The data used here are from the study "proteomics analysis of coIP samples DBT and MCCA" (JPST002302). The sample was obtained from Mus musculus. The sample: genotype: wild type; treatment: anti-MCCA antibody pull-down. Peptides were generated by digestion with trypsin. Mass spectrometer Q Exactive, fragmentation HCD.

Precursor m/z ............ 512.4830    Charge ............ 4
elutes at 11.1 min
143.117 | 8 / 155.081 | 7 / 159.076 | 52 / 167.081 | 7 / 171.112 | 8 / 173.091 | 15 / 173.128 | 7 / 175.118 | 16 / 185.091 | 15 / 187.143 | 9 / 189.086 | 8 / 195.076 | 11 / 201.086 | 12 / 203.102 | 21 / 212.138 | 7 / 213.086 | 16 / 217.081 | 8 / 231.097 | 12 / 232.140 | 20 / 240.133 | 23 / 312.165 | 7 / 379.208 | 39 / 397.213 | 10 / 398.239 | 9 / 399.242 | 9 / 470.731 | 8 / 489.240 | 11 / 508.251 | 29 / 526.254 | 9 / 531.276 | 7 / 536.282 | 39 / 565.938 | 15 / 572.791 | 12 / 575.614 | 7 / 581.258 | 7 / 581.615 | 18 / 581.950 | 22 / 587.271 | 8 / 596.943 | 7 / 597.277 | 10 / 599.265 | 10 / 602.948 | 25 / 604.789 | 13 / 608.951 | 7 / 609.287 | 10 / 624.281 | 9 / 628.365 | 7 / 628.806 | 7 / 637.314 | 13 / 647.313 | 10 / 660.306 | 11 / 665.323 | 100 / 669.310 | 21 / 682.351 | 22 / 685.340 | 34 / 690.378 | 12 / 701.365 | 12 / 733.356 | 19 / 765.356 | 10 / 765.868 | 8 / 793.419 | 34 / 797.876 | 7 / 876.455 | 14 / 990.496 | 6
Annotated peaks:
- 175.118: y1 +R
- 232.140: y2 +G
- 379.208: y3 +F
- 508.251: y4 +E
- 765.356: y12^2
- 587.271: y14^3 +TE
- 159.076: b2 +SA
- 733.356: y12-64^2
First choice: SAETEKEMATM(+15.99)K(+57.02)EEFGR (very low); SAETEKEM(+15.99)ATMK(+57.02)EEFGR (very low); SAETEK(+57.02)EM(+15.99)ATMKEEFGR (very low)
Measured neutral mass: 2045.903 Da